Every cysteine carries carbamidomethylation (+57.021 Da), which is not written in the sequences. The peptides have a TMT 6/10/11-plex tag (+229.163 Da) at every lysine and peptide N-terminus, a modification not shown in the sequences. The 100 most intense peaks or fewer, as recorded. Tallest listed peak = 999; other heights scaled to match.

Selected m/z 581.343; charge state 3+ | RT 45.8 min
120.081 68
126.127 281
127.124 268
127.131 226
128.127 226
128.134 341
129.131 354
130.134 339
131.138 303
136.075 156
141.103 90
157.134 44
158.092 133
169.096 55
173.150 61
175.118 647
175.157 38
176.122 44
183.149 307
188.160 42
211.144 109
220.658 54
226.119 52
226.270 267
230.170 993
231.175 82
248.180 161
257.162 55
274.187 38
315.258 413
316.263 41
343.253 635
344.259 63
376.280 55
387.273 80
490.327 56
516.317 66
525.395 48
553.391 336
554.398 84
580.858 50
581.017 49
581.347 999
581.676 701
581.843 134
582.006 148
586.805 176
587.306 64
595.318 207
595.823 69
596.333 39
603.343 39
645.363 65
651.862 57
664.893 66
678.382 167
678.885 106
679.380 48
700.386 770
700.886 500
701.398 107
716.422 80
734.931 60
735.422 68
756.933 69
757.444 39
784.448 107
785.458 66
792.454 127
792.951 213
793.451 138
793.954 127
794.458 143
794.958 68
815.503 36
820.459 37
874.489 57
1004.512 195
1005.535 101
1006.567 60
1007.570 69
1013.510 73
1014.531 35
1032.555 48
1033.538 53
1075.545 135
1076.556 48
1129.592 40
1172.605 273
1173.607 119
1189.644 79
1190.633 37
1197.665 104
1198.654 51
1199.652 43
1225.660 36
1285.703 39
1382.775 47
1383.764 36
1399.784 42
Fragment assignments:
y1: 175.118
y2: 274.187
y3: 387.273
y4: 516.317
y5: 645.363
y10: 1189.644
y10 2+: 595.318
y11 2+: 651.862
y12: 1399.784
y12 2+: 700.386
b1: 343.253
b3: 553.391
b10 2+: 678.382
b11 2+: 734.931
b12 2+: 784.448
y1-NH3: 158.092
y2-NH3: 257.162
y8-NH3: 1004.512
y9-NH3: 1075.545
y10-NH3: 1172.605
y10-NH3 2+: 586.805
y11-NH3: 1285.703
a1: 315.258
a3: 525.395
precursor 3+: 581.347
int. PA-CO: 141.103
int. PA: 169.096
int. PL-CO: 183.149
int. PL: 211.144
int. PAG: 226.119
immonium Y: 136.075
whole tag: 230.170
tag reporter: 126.127
tag reporter: 127.124
tag reporter: 127.131
tag reporter: 128.127
tag reporter: 128.134
tag reporter: 129.131
tag reporter: 130.134
tag reporter: 131.138
y1 13C: 176.122
whole tag 13C: 231.175
a1 13C: 316.263
b1 13C: 344.259
b3 13C: 554.398
y10-NH3 2+ 13C: 587.306
y10 2+ 13C: 595.823
b10 2+ 13C: 678.885
b10 2+ 13C2: 679.380
y12 2+ 13C: 700.886
y9-NH3 13C: 1076.556
y10-NH3 13C: 1173.607
Rank 1: IPLPAGYREEIVR
Match confidence: 0.99
Calculated monoisotopic mass: 1741.0089 Da
Explained intensity: 72%
Bonds covered: 8 of 12
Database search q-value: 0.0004
Measured neutral mass: 1741.007 Da
Order not shown by the fragments: P4-R8

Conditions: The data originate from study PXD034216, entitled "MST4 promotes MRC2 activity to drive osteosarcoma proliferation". Species of origin: Homo sapiens. Recorded for this sample: strain: SaOS-2; material: osteosarcoma cells; tmt mix: MST4 overexpression and empty vector control, three replicates each. The proteins were cleaved with trypsin. Acquisition details: instrument Orbitrap Fusion, fragmentation HCD.